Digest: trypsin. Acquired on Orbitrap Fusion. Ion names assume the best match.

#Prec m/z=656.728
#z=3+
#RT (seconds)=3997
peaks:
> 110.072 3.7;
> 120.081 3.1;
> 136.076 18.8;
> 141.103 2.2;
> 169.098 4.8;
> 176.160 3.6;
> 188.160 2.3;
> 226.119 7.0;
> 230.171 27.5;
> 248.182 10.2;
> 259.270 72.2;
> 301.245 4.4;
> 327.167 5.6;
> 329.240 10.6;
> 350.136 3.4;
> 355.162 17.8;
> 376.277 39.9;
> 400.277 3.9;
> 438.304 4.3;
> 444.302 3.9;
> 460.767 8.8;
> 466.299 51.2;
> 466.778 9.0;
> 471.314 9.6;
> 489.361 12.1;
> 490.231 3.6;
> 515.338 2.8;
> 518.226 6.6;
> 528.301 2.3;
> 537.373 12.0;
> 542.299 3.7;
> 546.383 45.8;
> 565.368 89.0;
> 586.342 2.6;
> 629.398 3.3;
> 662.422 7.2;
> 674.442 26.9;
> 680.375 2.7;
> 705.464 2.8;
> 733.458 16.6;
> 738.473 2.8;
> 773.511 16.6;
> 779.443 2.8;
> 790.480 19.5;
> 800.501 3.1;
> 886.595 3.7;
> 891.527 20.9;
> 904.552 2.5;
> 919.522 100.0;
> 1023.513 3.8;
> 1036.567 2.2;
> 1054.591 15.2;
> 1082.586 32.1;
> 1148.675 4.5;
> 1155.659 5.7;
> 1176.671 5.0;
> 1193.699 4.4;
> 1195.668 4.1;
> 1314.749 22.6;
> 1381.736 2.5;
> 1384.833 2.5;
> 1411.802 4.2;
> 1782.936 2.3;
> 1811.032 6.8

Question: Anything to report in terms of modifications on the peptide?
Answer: Yes (a TMT 6/10/11-plex tag on the N-terminus and a TMT 6/10/11-plex tag on K14).

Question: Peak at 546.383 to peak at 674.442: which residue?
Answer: It works out to 128.059, which fits glutamine (Q) (residue mass 128.059).

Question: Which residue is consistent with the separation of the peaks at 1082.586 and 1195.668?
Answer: Observed difference: 113.082. Matching residue: leucine or isoleucine (L/I). Residue mass: 113.084.

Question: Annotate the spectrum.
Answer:
110.072 H immonium
136.076 Y immonium
141.103 int(PA-CO)
169.098 int(PA)
226.119 int(PAG)
230.171 cleaved tag
301.245 a1
329.240 b1
350.136 int(GEY)
355.162 int(PAGE)
376.277 y1
438.304 a2
466.299 b2
489.361 y2
518.226 int(PAGEY)
537.373 a3
546.383 y3
565.368 b3
662.422 b4
674.442 y4
705.464 a5
733.458 b5
773.511 y5
790.480 b6
886.595 y6
891.527 a7
919.522 b7
1054.591 a8
1082.586 b8
1195.668 b9

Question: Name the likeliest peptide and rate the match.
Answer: [TMT6plex]-VHVPAGEYLVQGIK[TMT6plex]
Posterior probability: 99%

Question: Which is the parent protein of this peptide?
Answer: Putative phage-related protein YobO (yobO, O34433), residues 111 to 124.

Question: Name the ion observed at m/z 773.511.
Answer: The ion y5 gives the peak at m/z 773.511; it corresponds to the last 5 residues (VQGIK), charge 1+.

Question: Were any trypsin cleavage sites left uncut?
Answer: None.

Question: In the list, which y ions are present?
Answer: y1, y2, y3, y4, y5 and y6.